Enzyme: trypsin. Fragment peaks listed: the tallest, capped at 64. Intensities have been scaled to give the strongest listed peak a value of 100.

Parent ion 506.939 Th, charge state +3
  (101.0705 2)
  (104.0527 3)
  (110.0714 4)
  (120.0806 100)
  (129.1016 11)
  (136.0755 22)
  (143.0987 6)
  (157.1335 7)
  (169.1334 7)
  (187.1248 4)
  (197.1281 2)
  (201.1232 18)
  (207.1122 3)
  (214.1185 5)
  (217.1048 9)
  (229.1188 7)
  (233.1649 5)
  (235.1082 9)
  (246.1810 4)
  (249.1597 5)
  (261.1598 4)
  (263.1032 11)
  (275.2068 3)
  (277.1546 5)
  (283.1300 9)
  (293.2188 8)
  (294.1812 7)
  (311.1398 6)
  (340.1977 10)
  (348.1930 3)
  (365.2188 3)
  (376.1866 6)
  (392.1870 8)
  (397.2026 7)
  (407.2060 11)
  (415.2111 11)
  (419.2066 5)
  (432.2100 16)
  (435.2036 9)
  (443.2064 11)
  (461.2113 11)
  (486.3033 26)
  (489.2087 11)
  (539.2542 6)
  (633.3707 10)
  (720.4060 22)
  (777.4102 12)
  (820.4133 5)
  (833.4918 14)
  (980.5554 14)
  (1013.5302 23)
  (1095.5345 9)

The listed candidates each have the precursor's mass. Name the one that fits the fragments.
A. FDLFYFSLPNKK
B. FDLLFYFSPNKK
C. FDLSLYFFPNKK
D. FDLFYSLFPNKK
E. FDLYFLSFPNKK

E
b and y ion matches: 5 for A, 5 for B, 5 for C, 6 for D and 9 for E.

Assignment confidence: confident, 99%
Annotated peaks: y2 (275.21), y4 (486.30), y5 (633.37), y6 (720.41), y7 (833.49), y8 (980.56), b2 (263.10), b3 (376.19), b4 (539.25), y1-H2O (129.10), a2 (235.11), a3 (348.19), int. LS (201.12), int. DL (229.12), int. FL-CO (233.16), int. LY-CO (249.16), int. FL (261.16), int. LY (277.15), int. YF (311.14), int. PNK (340.20), imm(F) (120.08), imm(Y) (136.08)